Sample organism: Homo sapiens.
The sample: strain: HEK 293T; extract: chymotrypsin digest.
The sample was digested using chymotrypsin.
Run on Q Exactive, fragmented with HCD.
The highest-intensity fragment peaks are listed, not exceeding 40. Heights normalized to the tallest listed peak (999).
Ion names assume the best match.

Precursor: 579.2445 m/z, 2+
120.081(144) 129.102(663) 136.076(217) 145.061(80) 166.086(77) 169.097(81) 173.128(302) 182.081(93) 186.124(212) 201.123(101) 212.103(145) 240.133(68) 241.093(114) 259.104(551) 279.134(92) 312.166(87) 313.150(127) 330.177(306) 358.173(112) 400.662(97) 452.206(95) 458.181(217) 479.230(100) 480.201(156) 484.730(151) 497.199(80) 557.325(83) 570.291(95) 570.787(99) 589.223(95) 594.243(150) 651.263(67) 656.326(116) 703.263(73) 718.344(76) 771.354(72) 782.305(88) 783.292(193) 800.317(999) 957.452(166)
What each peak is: b2 at 145.061, b3-H2O at 241.093, b3 at 259.104, a4 at 330.177, b4 at 358.173, y7^2 at 400.662, y4 at 458.181, internal-PNMH at 480.201, y5 at 589.223, internal-PNMHN at 594.243, internal-PNMHNG at 651.263, y6 at 703.263, y7-NH3 at 783.292, y7 at 800.317
Candidate: GSNVPNMHNGM [99%]
Modifications: none | Molecular formula: C45H72N16O16S2 | Matched intensity: 47% | Bonds covered: 6 of 10 | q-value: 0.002 | From protein: Probable ATP-dependent RNA helicase DDX5 (DDX5, P17844) | Termini: one end was not made by the enzyme